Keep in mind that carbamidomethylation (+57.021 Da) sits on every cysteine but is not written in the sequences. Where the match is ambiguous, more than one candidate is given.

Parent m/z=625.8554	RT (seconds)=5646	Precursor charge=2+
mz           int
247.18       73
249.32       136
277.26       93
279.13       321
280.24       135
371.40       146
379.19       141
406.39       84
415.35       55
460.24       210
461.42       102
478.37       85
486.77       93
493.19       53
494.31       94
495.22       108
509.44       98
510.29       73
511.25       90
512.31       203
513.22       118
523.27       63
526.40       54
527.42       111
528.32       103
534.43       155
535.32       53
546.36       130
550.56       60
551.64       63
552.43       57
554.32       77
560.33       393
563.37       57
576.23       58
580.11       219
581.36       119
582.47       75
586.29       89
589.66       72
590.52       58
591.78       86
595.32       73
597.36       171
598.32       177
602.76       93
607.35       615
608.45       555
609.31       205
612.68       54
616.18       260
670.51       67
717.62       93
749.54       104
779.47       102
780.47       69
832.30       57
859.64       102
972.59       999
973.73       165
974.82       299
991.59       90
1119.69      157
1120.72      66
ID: YLEKPDLLFL
Conf.: 0.98
Monoisotopic mass: 1249.6958 Da
Mass error: +0.3 ppm
Backbone bonds with an ion: 6 of 9
Protein: Dihydrolipoamide acetyltransferase component of pyruvate dehydrogenase complex (MXAN_4217, Q1D4N1)
Protein's organism: Myxococcus xanthus
Observed mass: 1249.696 Da
Cleavage: one end was not made by the enzyme
Annotated peaks: b8 = 972.59 | b9++ = 560.33 | y2 = 279.13 | y8 = 974.82 | b8 isotope = 973.73 | b9 = 1119.69 | b4 = 534.43 | a2 = 249.32 | b7 = 859.64 | b2 = 277.26 | y6 = 717.62 | b3 = 406.39 | b9 isotope = 1120.72 | b4 isotope = 535.32

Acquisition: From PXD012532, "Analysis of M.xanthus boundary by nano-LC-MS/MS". Taxon: Myxococcus xanthus DK 1622. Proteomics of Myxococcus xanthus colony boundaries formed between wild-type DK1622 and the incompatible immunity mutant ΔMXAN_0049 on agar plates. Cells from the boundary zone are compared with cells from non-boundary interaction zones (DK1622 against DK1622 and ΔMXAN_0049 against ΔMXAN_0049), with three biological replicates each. Sample details: strain: DK1622; material: colony cells from interaction zone; medium: CTT agar (1.5%); pairing: wild type with wild type (non-boundary); genotype: wild type. Digested with trypsin. For these measurements the instrument was LTQ Orbitrap Velos and fragmentation was done by CID. The fragment scans are low resolution (about ±0.5 m/z).